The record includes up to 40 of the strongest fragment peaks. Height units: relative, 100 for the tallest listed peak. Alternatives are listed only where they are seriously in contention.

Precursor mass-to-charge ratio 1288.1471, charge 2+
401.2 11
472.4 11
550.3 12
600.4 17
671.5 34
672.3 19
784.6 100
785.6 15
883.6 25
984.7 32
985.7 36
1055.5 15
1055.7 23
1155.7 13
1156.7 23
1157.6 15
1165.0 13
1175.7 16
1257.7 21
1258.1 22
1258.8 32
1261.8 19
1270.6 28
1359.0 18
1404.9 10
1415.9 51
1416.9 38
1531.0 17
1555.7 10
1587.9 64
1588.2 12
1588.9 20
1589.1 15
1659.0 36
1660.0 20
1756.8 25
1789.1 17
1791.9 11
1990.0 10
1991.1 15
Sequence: EVASQASDEAGDGTTTATVLAQAIIR (firm)
Molecular formula: C106H179N31O43
Matched intensity: 66%
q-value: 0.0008
Measured neutral mass: 2574.280 Da
Residues whose order the peaks leave open: E1-A6, S7-E9, I24-R26
Peak annotations:
401.2 11 y3
472.4 11 y4
550.3 12 unassigned
600.4 17 y5
671.5 34 y6
672.3 19 y6 M+1
784.6 100 y7
785.6 15 y7 M+1
883.6 25 y8
984.7 32 y9
985.7 36 unassigned
1055.5 15 unassigned
1055.7 23 y10
1155.7 13 unassigned
1156.7 23 y11
1157.6 15 y11 M+1
1165.0 13 unassigned
1175.7 16 unassigned
1257.7 21 y12
1258.1 22 unassigned
1258.8 32 unassigned
1261.8 19 unassigned
1270.6 28 unassigned
1359.0 18 y13
1404.9 10 unassigned
1415.9 51 y14
1416.9 38 y14 M+1
1531.0 17 y15
1555.7 10 unassigned
1587.9 64 y16
1588.2 12 unassigned
1588.9 20 unassigned
1589.1 15 unassigned
1659.0 36 y17
1660.0 20 y17 M+1
1756.8 25 unassigned
1789.1 17 unassigned
1791.9 11 b19
1990.0 10 y20
1991.1 15 y20 M+1

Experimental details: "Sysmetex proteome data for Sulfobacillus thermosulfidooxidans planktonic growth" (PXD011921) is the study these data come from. Recorded for this sample: organism: Sulfobacillus thermosulfidooxidans; strain: DSM 9293; genome: GCF_900176145.1; material: planktonic cells. The digestion used trypsin. Analysis was carried out on LTQ Orbitrap Elite. Fragment m/z values are accurate only to about 0.5.